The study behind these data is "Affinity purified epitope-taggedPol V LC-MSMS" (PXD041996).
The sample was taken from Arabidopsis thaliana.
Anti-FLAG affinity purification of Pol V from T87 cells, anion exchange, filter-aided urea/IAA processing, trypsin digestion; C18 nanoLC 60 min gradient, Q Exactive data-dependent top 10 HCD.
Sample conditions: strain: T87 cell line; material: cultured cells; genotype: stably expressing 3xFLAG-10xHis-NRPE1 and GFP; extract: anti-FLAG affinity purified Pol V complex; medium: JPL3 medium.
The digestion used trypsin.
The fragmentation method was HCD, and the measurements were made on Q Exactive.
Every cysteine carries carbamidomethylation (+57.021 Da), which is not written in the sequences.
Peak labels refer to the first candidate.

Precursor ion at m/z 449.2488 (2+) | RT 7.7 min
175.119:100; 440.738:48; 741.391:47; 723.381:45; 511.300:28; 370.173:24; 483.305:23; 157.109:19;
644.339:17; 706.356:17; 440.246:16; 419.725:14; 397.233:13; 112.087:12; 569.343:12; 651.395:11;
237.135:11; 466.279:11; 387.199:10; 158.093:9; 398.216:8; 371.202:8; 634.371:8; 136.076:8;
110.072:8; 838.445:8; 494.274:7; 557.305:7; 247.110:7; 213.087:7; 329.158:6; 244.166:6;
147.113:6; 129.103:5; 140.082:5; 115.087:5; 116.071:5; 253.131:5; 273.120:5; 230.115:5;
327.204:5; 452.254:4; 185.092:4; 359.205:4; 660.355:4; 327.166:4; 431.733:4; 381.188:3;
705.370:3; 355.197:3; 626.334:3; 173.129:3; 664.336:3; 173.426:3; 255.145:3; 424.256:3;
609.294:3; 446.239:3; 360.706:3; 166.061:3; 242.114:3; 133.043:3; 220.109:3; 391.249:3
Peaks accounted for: 112.087 is imm(R-NH3), 157.109 is y1-H2O, 158.093 is y1-NH3, 175.119 is y1, 185.092 is internal SP, 213.087 is internal DP, 255.145 is y2-NH3, 329.158 is b3, 359.205 is y3, 371.202 is y7²⁺, 440.246 is precursor-H2O²⁺, 440.738 is precursor-NH3²⁺, 569.343 is y5, 626.334 is b6, 705.370 is b7-H2O, 706.356 is b7-NH3, 723.381 is b7, 741.391 is y7
Best candidate: RGDPLSPR [65%]
Precursor neutral mass: 896.483 Da